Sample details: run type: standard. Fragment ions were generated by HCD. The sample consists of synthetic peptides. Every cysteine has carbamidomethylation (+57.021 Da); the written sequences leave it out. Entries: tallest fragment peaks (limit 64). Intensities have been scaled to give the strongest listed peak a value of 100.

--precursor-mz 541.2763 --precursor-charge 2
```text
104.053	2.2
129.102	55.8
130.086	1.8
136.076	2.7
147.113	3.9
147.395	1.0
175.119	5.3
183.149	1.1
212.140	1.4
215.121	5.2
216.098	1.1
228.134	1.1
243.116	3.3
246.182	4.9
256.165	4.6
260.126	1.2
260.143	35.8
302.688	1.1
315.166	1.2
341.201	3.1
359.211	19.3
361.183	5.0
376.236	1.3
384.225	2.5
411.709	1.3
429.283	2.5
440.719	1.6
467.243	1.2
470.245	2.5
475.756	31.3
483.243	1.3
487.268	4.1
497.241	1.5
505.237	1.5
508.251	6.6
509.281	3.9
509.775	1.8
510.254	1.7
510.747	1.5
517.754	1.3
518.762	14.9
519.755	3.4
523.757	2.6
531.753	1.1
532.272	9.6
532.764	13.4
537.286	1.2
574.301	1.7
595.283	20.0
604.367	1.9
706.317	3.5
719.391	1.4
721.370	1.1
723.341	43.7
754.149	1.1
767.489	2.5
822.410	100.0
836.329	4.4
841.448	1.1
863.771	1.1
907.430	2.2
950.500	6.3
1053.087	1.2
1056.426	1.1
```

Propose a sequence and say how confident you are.
MKVQSFGER (confidence 0.99)

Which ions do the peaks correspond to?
{"M immonium": 104.053, "y1": 175.119, "internal QS": 216.098, "internal VQ": 228.134, "b2-NH3": 243.116, "b2": 260.143, "internal VQS": 315.166, "b3-H2O": 341.201, "b3": 359.211, "y3": 361.183, "y7²⁺": 411.709, "y8-NH3²⁺": 467.243, "b4-NH3": 470.245, "y8²⁺": 475.756, "b4": 487.268, "y4": 508.251, "prec-H2O²⁺": 532.272, "prec-NH3²⁺": 532.764, "b5": 574.301, "y5": 595.283, "y6-NH3": 706.317, "b6": 721.370, "y6": 723.341, "y7": 822.410, "b8": 907.430, "y8": 950.500}